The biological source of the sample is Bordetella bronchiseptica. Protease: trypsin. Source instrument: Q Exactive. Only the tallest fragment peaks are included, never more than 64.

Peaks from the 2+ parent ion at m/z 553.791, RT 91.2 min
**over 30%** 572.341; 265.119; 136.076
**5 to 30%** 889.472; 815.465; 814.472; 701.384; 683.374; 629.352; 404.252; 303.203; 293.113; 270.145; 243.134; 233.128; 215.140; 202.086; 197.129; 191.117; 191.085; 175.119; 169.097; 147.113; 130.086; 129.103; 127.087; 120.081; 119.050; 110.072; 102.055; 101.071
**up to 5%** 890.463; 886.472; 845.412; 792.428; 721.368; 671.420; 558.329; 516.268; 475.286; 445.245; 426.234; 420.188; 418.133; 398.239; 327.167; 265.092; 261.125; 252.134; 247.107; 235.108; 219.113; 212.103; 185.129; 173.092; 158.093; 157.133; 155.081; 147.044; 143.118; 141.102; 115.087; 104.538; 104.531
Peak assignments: [(147.113, "y(1) +K"), (303.203, "y(3) +GV"), (404.252, "y(4) +T"), (475.286, "y(5) +A"), (572.341, "y(6) +P"), (701.384, "y(7) +E"), (814.472, "y(8) +I"), (293.113, "b(2) +YE"), (129.103, "y(1)-H2O"), (130.086, "y(1)-NH3"), (683.374, "y(7)-H2O"), (265.119, "a(2)"), (141.102, "PA-CO internal"), (155.081, "AT-H2O internal"), (169.097, "PA internal"), (173.092, "AT internal"), (215.140, "EI-CO internal"), (243.134, "EI internal"), (252.134, "PAT-H2O internal"), (270.145, "PAT internal"), (327.167, "PATG internal"), (426.234, "PATGV internal"), (102.055, "imm E"), (136.076, "imm Y")]
Sequences that fit:
- YEIEPATGVK: near certain
Modified residues: none
Formula: C50H79N11O17
Calculated mass: 1105.5655 Da
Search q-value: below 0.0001
Protein match: FtsK/SpoIIIE family protein (L490_3698, A0ABR4RMH8)
Location: 352-361
Taxon: Bordetella bronchiseptica
Residues the ladder does not order: Y1-E2, G8-V9